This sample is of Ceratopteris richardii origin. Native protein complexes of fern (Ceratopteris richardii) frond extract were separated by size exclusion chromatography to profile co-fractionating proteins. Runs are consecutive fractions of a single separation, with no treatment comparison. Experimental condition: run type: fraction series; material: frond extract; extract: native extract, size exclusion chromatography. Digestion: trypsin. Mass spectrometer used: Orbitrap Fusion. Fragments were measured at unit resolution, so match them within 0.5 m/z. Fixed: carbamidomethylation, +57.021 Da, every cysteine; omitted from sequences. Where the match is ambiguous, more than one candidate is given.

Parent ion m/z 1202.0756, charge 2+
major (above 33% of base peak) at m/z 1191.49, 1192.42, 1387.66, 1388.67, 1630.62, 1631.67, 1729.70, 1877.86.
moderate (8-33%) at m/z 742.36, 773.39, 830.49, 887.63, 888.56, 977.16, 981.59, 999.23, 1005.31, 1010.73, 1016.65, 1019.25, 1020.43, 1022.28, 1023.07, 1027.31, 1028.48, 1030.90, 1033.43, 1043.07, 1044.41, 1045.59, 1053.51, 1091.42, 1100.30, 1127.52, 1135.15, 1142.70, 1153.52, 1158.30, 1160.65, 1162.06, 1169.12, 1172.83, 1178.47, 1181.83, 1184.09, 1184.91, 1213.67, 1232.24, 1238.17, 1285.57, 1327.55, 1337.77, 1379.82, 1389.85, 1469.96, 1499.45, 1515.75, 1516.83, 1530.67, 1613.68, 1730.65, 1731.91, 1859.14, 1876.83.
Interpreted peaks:
m/z 742.36: y6
m/z 1033.43: y9 +GFS
m/z 1191.49: y11 +GT
m/z 1387.66: y13 +PV
m/z 1515.75: y14 +Q
m/z 1630.62: y15 +D
m/z 1729.70: y16 +V
m/z 1876.83: y17 +F
m/z 773.39: b7
m/z 888.56: b8 +D
m/z 1016.65: b9 +Q
m/z 1613.68: y15-NH3
m/z 1192.42: y11 isotope
m/z 1388.67: y13 isotope
m/z 1516.83: y14 isotope
m/z 1730.65: y16 isotope
m/z 1877.86: y17 isotope
Top candidate: VSNIIFVDQPVGTGFSYSSDDR
Confidence: 90%
Elemental formula: C106H159N27O37; Theoretical neutral mass: 2402.1390 Da; Precursor error: -1.0 ppm; Cleavages seen: 8 of 21; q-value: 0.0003; Protein's organism: Ceratopteris richardii; Precursor neutral mass: 2402.137 Da